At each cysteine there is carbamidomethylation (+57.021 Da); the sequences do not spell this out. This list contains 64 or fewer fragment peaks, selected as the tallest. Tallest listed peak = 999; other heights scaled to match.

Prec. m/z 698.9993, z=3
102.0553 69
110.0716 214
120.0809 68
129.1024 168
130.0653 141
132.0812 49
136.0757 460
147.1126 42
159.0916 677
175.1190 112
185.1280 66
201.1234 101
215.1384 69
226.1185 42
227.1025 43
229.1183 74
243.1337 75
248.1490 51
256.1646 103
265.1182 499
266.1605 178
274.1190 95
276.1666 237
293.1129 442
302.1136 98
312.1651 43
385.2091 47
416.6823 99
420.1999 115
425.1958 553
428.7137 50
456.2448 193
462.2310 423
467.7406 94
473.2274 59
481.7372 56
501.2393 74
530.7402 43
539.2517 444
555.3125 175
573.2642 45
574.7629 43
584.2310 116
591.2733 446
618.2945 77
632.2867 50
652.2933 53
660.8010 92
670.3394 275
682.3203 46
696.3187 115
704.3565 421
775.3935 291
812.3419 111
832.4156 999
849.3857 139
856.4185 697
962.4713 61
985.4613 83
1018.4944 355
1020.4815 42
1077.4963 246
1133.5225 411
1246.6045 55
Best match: HKPENQDIDWGALEGETR [confident, 99%]
Mods: none | Chemical formula: C89H135N27O32 | Calculated mass: 2093.9766 Da | Residues whose order the peaks leave open: H1-K2, P3-D7, G15-E16
Fragment assignments: 102.0553 (immonium E), 110.0716 (immonium H), 159.0916 (immonium W), 175.1190 (y1), 185.1280 (AL internal), 201.1234 (DI-CO internal), 215.1384 (LE-CO internal), 227.1025 (PE internal), 229.1183 (DI internal), 243.1337 (LE internal), 248.1490 (b2-H2O), 266.1605 (b2), 274.1190 (DW-CO internal), 276.1666 (y2), 302.1136 (DW internal), 416.6823 (b7-NH3^2), 425.1958 (b7^2), 462.2310 (y4), 473.2274 (b8-NH3^2), 481.7372 (b8^2), 501.2393 (y9-NH3^2), 530.7402 (b9-NH3^2), 539.2517 (b9^2), 573.2642 (y5-H2O), 584.2310 (PENQD internal), 591.2733 (y5), 632.2867 (b10^2), 652.2933 (b11-NH3^2), 660.8010 (b11^2), 696.3187 (b12^2), 704.3565 (y6), 775.3935 (y7), 832.4156 (y8), 849.3857 (b7), 962.4713 (b8), 1018.4944 (y9), 1077.4963 (b9), 1133.5225 (y10), 1246.6045 (y11)

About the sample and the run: Species: Homo sapiens. Sample conditions: material: formalin-fixed paraffin-embedded tumor tissue; clinical group: diffuse large B-cell lymphoma; mixed: patient tumor and super-SILAC cell line standard; extract: tryptic peptides, strong anion exchange fractionation. Method used for fragmentation: HCD.